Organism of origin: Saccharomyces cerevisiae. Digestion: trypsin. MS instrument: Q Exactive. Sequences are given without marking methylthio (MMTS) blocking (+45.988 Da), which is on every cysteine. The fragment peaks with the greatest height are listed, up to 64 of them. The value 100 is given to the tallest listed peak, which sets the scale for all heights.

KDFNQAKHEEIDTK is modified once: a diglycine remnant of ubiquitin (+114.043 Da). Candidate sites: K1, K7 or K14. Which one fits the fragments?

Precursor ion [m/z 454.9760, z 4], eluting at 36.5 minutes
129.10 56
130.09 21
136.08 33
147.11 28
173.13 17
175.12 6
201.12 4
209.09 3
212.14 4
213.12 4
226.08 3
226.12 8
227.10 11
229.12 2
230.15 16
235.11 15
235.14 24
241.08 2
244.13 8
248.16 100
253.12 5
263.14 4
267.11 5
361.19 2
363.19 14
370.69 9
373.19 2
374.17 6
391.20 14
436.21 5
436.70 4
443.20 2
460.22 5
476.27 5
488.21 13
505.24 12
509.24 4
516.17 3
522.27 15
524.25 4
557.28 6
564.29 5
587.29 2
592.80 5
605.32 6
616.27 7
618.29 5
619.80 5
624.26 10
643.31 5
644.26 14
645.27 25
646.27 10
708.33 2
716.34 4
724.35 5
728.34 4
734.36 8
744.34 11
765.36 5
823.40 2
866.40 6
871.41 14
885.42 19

Placement on K7 fits b2 at 244.13, b3 at 391.20 and y8^2 at 557.28; placement on K1 does not. y1 at 147.11, y2 at 248.16 and y3 at 363.19 will fit K7 but will not fit K14. So it is K7: KDFNQAK(gg)HEEIDTK.

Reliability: 0.90
Fragment assignments: 129.10 [y1-18]; 130.09 [y1-17]; 147.11 [y1]; 201.12 [int. ID-28]; 226.12 [b2-18]; 227.10 [b2-17]; 229.12 [int. ID]; 230.15 [y2-18]; 244.13 [b2]; 248.16 [y2]; 253.12 [b4^2]; 267.11 [int. HE]; 363.19 [y3]; 373.19 [b3-18]; 374.17 [b3-17]; 391.20 [b3]; 436.21 [y7^2]; 476.27 [y4]; 488.21 [b4-17]; 505.24 [b4]; 557.28 [y8^2]; 592.80 [y9^2]; 605.32 [y5]; 616.27 [b5-17]; 716.34 [y6-18]; 734.36 [y6]; 871.41 [y7]